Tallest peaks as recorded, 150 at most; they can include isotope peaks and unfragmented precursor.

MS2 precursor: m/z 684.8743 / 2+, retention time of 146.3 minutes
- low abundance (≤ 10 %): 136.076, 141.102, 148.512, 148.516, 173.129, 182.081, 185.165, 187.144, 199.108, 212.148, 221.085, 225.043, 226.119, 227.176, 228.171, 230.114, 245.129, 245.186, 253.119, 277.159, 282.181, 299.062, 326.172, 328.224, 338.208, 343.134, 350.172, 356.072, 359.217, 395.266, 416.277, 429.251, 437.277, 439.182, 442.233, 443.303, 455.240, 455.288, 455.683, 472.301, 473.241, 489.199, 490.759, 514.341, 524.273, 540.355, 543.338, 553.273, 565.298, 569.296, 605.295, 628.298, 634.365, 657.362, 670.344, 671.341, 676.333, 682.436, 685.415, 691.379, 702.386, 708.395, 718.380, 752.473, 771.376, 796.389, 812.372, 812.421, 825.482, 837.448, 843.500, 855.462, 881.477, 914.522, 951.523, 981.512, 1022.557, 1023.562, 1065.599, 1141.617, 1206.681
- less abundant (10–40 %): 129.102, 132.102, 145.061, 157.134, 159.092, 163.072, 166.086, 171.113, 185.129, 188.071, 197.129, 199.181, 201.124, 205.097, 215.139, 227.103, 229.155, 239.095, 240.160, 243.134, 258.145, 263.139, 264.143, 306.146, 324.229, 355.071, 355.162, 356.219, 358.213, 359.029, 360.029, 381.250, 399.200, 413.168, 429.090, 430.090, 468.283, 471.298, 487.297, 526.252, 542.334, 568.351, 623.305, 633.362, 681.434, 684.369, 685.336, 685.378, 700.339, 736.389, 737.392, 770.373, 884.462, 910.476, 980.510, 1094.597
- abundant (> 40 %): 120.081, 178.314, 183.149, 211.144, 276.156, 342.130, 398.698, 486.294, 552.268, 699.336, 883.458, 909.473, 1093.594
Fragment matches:
y2 163.07
y3 276.16
y5 486.29
y6 633.36
y8 843.50
b2 185.13
b3 282.18
b5 526.25
b6 623.31
b7 736.39
b8 883.46
b9 980.51
b10 1093.59
b11 1206.68
y2-H2O 145.06
y3-H2O 258.15
y5-H2O 468.28
y8-H2O 825.48
b6-H2O 605.30
b7-H2O 718.38
a2 157.13
a7 708.40
a8 855.46
a10 1065.60
internal-PII 324.23
internal-DPI 326.17
internal-PED 342.13
internal-PIF 358.21
internal-PIIG 381.25
internal-APED 413.17
internal-PEDP 439.18
internal-IFPI 471.30
internal-DPIF 473.24
internal-PEDPI 552.27
internal-PIFPI 568.35
internal-PIFPII 681.43
internal-PEDPIF 699.34
F immonium 120.08
y3 isotope 277.16
internal-PED isotope 343.13
internal-PIF isotope 359.22
internal-IFPI isotope 472.30
y5 isotope 487.30
internal-PEDPI isotope 553.27
y6 isotope 634.37
internal-PIFPII isotope 682.44
internal-PEDPIF isotope 700.34
b7 isotope 737.39
b8 isotope 884.46
b9 isotope 981.51
b10 isotope 1094.60
Suggested sequence: LAPEDPIFPIIGS
Reliability: 99%
Alternatives: -
Modified residues: none | Mass error: +0.3 ppm | Share of listed intensity explained: 47% | Bonds covered: 9 of 12 | Protein: Alpha-N-acetylglucosaminidase (NAGLU, P54802) | Location: 281-293 | Precursor neutral mass: 1367.734 Da | Cleavage: one end was not made by the enzyme

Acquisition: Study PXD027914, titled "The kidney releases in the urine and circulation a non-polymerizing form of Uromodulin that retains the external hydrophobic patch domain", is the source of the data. Material from Homo sapiens was analysed. Proteins were subjected to digestion with chymotrypsin. The technique used to fragment the peptides was HCD.